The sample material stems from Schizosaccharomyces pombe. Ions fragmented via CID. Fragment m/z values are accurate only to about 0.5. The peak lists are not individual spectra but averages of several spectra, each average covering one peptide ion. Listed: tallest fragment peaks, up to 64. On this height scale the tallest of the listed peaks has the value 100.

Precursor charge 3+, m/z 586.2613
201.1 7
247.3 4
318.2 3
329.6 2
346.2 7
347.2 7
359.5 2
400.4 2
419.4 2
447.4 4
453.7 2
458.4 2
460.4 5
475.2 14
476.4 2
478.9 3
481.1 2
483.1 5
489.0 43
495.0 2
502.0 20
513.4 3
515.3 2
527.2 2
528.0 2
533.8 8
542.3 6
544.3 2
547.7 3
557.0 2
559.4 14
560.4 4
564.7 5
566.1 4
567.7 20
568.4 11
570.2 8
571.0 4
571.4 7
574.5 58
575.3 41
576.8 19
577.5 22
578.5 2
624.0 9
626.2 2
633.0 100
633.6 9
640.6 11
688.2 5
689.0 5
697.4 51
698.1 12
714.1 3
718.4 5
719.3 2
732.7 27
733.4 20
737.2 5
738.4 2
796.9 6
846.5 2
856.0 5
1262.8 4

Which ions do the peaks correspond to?
347.2 → y3
460.4 → y4
846.5 → y7
502.0 → y8++
633.0 → y10++
697.4 → y11++
489.0 → y12+++
624.0 → y10-H2O++
346.2 → b3-H2O
475.2 → b4-H2O
737.2 → b6-H2O
640.6 → b10-H2O++ or b10-NH3++
732.7 → y12++ or b12-H2O++
476.4 → b4-H2O isotope

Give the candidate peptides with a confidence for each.
EYAEDM[+15.9949]REQELAEK
Reliability: 99%